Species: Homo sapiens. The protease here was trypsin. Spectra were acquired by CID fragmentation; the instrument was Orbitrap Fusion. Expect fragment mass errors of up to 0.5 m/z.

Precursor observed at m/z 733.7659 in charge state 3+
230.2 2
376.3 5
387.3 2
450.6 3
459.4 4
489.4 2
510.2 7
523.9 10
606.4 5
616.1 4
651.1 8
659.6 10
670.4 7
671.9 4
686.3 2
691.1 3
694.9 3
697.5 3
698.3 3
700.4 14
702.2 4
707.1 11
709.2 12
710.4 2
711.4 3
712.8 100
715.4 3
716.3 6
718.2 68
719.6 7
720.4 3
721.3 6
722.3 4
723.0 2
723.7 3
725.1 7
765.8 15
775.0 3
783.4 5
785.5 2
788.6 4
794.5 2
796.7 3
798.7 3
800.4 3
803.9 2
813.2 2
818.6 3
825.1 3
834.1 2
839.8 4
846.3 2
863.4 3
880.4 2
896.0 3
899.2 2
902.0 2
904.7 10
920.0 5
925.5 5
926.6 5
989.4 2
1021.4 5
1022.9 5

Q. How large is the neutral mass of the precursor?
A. 2198.276 Da, the result of (m/z minus 1.00728) times 3.

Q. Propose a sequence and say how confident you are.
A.
* [TMT6plex]-K[TMT6plex]TPNFPSSVLFM[Oxidation]K[TMT6plex]	confident

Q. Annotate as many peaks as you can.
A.
376.3: y_1
783.4: y_4
785.5: b_3
523.9: b_5 2+
659.6: b_8 2+
709.2: b_9 2+
765.8: b_10 2+
700.4: b_9-NH3 2+ or b_9-H2O 2+

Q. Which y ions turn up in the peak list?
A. y1 and y4.

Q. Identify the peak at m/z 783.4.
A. m/z 783.4: y_4, the last 4 residues (LFMK), charge 1+.

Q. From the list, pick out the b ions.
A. b3, b5, b8, b9 and b10.